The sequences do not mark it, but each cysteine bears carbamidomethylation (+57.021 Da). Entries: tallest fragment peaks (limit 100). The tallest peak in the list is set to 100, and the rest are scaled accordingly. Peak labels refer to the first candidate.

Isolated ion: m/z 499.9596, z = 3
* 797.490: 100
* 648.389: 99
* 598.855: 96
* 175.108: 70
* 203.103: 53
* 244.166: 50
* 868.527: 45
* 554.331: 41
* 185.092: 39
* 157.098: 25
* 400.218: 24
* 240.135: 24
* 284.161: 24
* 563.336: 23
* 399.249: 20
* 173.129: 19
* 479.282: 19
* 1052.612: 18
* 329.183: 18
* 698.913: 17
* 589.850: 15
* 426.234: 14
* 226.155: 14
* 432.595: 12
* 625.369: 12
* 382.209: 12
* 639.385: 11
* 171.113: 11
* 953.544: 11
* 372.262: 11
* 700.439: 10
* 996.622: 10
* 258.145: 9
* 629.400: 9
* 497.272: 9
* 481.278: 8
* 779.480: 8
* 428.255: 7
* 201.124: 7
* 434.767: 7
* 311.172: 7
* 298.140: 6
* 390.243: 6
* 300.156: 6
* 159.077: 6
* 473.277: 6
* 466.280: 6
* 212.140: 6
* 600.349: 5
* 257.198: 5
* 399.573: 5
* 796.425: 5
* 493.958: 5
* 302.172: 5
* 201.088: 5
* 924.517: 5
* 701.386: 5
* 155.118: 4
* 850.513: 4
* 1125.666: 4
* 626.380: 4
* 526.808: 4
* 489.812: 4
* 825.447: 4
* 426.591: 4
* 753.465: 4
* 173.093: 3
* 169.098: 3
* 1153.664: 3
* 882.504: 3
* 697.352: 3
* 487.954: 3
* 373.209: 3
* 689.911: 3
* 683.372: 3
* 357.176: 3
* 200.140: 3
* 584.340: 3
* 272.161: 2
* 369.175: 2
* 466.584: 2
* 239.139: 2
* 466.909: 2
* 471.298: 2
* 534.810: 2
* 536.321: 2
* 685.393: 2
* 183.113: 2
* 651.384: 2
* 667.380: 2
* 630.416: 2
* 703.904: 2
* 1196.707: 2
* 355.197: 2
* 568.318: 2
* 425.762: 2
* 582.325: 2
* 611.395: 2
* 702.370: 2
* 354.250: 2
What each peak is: 244.166 y2 | 372.262 y3 | 629.400 y5 | 700.439 y6 | 797.490 y7 | 399.249 y7^2+ | 868.527 y8 | 434.767 y8^2+ | 996.622 y9 | 1125.666 y10 | 563.336 y10^2+ | 1196.707 y11 | 598.855 y11^2+ | 399.573 y11^3+ | 648.389 y12^2+ | 432.595 y12^3+ | 698.913 y13^2+ | 466.280 y13^3+ | 203.103 b2 | 302.172 b3 | 373.209 b4 | 701.386 b7 | 226.155 y2-H2O | 354.250 y3-H2O | 611.395 y5-H2O | 779.480 y7-H2O | 390.243 y7-H2O^2+ | 850.513 y8-H2O | 425.762 y8-H2O^2+ | 489.812 y9-H2O^2+ | 554.331 y10-H2O^2+ | 589.850 y11-H2O^2+ | 639.385 y12-H2O^2+ | 689.911 y13-H2O^2+ | 185.092 b2-H2O | 284.161 b3-H2O | 355.197 b4-H2O | 683.372 b7-H2O | 426.234 b9-H2O^2+ | 667.380 b13-H2O^2+ | 175.108 a2 | 493.958 precursor-H2O^3+ | 169.098 int(AP) | 171.113 int(VA) | 173.093 int(AE-CO) | 173.129 int(TV-CO) | 183.113 int(TV-H2O) | 200.140 int(KA) | 201.088 int(AE) | 201.124 int(TV) | 240.135 int(APA) | 257.198 int(KK) | 258.145 int(EK) | 272.161 int(TVA) | 298.140 int(PAE) | 300.156 int(VAE) | 311.172 int(AEK-H2O) | 329.183 int(AEK) | 369.175 int(APAE) | 400.218 int(AEKA) | 428.255 int(VAEK) | 651.384 int(PAEKKP)
Call: TTVAEKAPAEKKPK 99%
PTMs: none
Monoisotopic mass: 1496.8562 Da
Matched intensity: 83%
Source protein: Histone H2B (LOC104209940, A0A1U7UW69)
Protein positions: 20-33
Precursor neutral mass: 1496.857 Da
Order taken from the database: E10-K11, P13-K14

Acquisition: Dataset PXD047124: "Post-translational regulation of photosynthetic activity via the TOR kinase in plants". Origin (species): Nicotiana benthamiana. The sample was digested using trypsin. Spectra were acquired by HCD fragmentation; the instrument was Q Exactive.